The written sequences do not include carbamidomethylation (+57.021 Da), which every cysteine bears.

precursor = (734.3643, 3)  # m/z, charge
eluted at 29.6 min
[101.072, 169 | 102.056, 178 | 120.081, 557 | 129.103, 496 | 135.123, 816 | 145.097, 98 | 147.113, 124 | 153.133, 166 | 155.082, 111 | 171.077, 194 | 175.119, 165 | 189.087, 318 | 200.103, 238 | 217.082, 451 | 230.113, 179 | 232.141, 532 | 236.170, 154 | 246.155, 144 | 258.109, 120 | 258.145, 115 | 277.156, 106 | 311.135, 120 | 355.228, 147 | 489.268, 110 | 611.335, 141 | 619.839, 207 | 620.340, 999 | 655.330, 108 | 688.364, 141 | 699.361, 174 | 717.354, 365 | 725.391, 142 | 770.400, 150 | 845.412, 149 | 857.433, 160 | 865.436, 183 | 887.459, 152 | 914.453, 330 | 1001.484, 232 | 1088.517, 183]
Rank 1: TK(+6)SENGLEFTSSGSANTETTK(+6) (fairly high)
PTMs: a heavy SILAC label on K2 and a heavy SILAC label on K21; Formula: C77[13C]12H145N25O39; Matched intensity: 36%; Cleavages seen: 10 of 20; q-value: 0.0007; Neutral mass: 2200.071 Da
Ion assignments: 135.123 [y1-18] | 120.081 [imm. F] | 914.453 [y9] | 1001.484 [y10] | 1088.517 [y11] | 865.436 [b8] | 102.056 [imm. E] | 699.361 [y6] | 153.133 [y1] | 857.433 [y8] | 236.170 [b2] | 770.400 [y7] | 355.228 [y3]

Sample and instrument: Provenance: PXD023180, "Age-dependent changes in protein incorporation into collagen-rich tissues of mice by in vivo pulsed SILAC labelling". The sample is from Mus musculus. Recorded for this sample: treatment: pulsed SILAC heavy lysine diet. Proteins were cut into peptides with trypsin. Ion dissociation was performed by HCD.